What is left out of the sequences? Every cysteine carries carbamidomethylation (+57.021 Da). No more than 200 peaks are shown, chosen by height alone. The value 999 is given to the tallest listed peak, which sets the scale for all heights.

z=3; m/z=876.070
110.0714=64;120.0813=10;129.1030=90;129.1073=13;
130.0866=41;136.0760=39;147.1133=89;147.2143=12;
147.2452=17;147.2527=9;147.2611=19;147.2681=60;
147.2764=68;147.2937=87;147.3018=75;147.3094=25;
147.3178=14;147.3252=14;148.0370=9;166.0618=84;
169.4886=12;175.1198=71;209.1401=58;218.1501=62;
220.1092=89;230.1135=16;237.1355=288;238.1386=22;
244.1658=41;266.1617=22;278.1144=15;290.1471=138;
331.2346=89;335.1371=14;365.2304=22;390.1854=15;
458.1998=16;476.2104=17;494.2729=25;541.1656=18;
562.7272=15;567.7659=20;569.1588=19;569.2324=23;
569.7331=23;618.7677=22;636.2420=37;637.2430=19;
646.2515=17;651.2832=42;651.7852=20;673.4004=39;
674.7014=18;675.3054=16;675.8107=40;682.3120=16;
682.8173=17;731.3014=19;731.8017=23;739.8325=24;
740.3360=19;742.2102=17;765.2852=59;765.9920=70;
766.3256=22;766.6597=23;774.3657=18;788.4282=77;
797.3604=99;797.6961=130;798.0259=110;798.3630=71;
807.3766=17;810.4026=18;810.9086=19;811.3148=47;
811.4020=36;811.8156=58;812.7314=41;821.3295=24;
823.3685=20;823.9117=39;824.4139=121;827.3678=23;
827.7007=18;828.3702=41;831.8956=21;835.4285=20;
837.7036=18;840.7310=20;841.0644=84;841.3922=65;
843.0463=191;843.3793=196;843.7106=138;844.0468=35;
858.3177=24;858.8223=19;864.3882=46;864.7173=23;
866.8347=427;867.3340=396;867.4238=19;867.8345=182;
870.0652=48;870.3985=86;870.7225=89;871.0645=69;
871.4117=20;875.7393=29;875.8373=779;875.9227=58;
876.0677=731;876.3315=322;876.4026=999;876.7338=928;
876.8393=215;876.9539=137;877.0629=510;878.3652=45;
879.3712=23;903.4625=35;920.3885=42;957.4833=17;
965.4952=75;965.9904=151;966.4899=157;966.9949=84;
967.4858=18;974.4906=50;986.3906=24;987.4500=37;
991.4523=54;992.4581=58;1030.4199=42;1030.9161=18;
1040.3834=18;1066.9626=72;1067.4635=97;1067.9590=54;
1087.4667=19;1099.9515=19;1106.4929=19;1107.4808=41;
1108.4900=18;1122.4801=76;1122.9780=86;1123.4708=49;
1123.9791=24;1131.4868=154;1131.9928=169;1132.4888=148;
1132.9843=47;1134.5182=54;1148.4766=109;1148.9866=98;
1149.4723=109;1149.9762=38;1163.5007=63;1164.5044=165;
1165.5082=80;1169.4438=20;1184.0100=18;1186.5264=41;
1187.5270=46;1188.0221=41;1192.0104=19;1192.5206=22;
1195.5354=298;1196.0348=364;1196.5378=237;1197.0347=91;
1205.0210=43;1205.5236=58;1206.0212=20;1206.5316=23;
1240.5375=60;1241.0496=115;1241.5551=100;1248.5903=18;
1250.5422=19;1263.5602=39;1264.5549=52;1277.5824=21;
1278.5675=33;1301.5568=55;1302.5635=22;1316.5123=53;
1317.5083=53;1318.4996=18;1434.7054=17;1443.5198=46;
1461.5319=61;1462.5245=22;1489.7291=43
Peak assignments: none made
Peptide: no peptide assigned

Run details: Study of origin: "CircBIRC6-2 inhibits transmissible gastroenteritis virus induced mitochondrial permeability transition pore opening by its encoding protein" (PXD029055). Species: Sus scrofa domesticus. Sample details: strain: IPEC-J2; material: cells; genotype: overexpression of Flag-BIRC6-236aa; treatment: TGEV infection; dose: 1 MOI; time: 12 h after infection; extract: anti-Flag immunoprecipitate. The digesting enzyme was trypsin. The instrument was Orbitrap Fusion Lumos, and the fragmentation method was HCD.